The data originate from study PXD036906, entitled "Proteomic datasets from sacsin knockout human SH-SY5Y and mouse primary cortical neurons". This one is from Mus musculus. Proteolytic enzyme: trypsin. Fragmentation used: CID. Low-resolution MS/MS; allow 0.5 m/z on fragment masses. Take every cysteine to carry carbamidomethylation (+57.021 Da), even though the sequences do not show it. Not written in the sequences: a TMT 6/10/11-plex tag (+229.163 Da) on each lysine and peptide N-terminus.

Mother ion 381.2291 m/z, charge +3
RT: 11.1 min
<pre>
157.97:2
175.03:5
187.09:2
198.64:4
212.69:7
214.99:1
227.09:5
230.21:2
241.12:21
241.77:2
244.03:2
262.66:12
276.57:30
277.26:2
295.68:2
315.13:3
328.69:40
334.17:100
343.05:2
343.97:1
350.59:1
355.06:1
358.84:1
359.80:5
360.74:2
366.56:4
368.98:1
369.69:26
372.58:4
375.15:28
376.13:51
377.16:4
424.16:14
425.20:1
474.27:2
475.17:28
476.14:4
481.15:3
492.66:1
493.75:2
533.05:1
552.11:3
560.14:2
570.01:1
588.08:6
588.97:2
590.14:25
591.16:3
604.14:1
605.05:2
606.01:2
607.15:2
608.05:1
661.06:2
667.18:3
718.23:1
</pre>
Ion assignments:
m/z 376.13: y1
m/z 475.17: y2
m/z 590.14: y3
m/z 295.68: y3²⁺
m/z 359.80: y5²⁺
m/z 424.16: b2
m/z 481.15: b3
m/z 241.12: b3²⁺
m/z 552.11: b4
m/z 276.57: b4²⁺
m/z 667.18: b5
m/z 334.17: b5²⁺
m/z 377.16: y1 iso1
m/z 425.20: b2 iso1
m/z 476.14: y2 iso1
m/z 591.16: y3 iso1
Putative peptide: GHGADVK, probability 99%
Formula: C44[13C]8H86N12[15N]2O14
Calculated monoisotopic mass: 1140.6657 Da
Intensity explained: 61%
Bonds covered: 5 of 6
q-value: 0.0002
Protein: pre-mRNA 3' end processing protein WDR33 (Wdr33, Q8K4P0)
Order not shown by the fragments: G1-H2